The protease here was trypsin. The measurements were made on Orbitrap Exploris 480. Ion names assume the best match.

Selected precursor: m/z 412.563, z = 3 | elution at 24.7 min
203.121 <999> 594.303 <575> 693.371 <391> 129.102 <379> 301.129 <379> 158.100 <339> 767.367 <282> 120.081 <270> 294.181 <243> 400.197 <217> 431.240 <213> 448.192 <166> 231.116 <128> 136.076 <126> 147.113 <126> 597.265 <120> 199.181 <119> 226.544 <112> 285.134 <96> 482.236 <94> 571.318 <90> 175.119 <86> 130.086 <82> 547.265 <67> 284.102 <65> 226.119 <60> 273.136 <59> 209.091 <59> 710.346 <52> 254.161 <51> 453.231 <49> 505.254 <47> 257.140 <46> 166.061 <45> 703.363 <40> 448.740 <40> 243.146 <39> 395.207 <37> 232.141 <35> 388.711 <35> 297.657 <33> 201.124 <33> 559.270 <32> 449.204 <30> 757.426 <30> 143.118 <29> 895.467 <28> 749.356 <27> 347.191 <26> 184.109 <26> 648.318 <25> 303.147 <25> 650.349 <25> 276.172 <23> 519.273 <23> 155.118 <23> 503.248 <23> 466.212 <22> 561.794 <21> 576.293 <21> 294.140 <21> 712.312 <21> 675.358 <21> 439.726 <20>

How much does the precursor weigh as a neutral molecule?
1234.667 Da, i.e. (m/z − 1.00728) × 3.

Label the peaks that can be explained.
{"136.08": "Imm-Y", "175.12": "y1", "199.18": "a2", "232.14": "y2", "395.21": "y3", "439.73": "y8-NH3^2+", "482.24": "y4", "505.25": "y9^2+", "561.79": "y10^2+", "597.27": "y5", "710.35": "y6", "749.36": "y7-H2O", "767.37": "y7", "895.47": "y8"}

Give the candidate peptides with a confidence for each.
IINKGIDSYGR, secure, 99%

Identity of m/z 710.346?
At m/z 710.346: y6, corresponding to the last 6 residues (IDSYGR), charge 1+.

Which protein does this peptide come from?
Micrococcal nuclease-like nuclease (Ferpe_1997, H9UEV2), residues 313 to 323.

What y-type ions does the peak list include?
y1, y2, y3, y4, y5, y6, y7, y8, y9 and y10.

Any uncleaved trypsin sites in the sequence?
Yes, 1: after K4.